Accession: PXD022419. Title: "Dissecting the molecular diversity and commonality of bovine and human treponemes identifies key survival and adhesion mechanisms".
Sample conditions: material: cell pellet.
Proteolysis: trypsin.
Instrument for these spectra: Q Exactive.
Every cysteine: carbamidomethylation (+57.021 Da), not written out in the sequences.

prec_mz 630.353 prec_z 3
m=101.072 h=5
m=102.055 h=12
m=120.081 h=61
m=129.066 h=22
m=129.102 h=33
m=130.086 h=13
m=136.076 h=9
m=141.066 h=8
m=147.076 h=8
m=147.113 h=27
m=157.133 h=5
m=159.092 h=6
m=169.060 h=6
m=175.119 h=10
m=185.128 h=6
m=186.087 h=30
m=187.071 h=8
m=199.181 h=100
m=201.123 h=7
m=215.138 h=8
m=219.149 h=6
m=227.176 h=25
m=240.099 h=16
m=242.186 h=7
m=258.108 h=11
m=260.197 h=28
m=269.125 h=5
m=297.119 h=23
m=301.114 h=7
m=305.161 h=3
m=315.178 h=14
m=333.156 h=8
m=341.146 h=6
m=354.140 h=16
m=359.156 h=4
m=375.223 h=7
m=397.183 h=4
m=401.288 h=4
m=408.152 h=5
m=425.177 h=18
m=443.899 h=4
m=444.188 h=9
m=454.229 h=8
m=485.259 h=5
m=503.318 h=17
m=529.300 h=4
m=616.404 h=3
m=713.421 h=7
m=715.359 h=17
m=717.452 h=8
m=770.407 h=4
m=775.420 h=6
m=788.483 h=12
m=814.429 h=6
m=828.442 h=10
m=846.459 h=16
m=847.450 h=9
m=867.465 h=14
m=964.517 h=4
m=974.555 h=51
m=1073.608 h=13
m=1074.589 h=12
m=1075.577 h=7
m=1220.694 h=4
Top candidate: LIEQGGAFVGEATIKDIK 99%
Share of listed intensity explained: 64%; Bond coverage: 11 of 17; Observed mass: 1888.037 Da; Order taken from the database: E3-A7, G10-E11
Labelled peaks: 147.11 (y1+) | 260.20 (y2+) | 375.22 (y3+) | 503.32 (y4+) | 616.40 (y5+) | 717.45 (y6+) | 788.48 (y7+) | 974.56 (y9+) | 1073.61 (y10+) | 1220.69 (y11+) | 227.18 (b2+) | 129.10 (y1-H2O+) | 130.09 (y1-NH3+) | 242.19 (y2-H2O+) | 199.18 (a2+) | 129.07 (int(GA)) | 169.06 (int(GE-H2O)) | 186.09 (int(QG)) | 187.07 (int(GE)) | 215.14 (int(TI)) | 240.10 (int(EQ-H2O)) | 258.11 (int(EQ)) | 333.16 (int(GGAF)) | 359.16 (int(GEAT)) | 101.07 (Imm-Q) | 102.06 (Imm-E) | 120.08 (Imm-F)